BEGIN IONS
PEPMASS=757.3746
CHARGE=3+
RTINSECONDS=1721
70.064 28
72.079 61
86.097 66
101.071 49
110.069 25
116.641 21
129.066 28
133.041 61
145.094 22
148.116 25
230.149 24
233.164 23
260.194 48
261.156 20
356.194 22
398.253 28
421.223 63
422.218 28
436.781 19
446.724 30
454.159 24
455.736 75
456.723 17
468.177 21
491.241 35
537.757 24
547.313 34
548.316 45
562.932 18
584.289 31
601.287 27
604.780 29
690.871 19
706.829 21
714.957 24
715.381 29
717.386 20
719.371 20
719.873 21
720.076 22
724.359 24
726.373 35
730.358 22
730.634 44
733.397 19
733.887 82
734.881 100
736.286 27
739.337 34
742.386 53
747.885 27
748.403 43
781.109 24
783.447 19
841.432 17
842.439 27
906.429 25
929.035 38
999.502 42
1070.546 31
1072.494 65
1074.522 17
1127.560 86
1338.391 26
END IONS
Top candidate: HWFLSAVC[+57.0215]AAGATDTFQFLK (0.90)
Bonds covered: 8 of 19; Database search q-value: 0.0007; Measured neutral mass: 2269.102 Da; Stretches of unproven order: H1-L4, S5-V7, C8-A9, T13-D14, T15-F18, L19-K20
What each peak is: 260.194 y2, 783.447 y6, 999.502 y8, 1070.546 y9, 1127.560 y10, 584.289 b4, 841.432 b7, 421.223 b7++, 1072.494 b9, 706.829 y13-NH3++, 724.359 b6-H2O, 72.079 Imm-V, 86.097 Imm-L/I, 101.071 Imm-Q, 110.069 Imm-H, 133.041 Imm-C(cam)

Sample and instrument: Proteolysis was carried out with trypsin. The data were collected using CID fragmentation.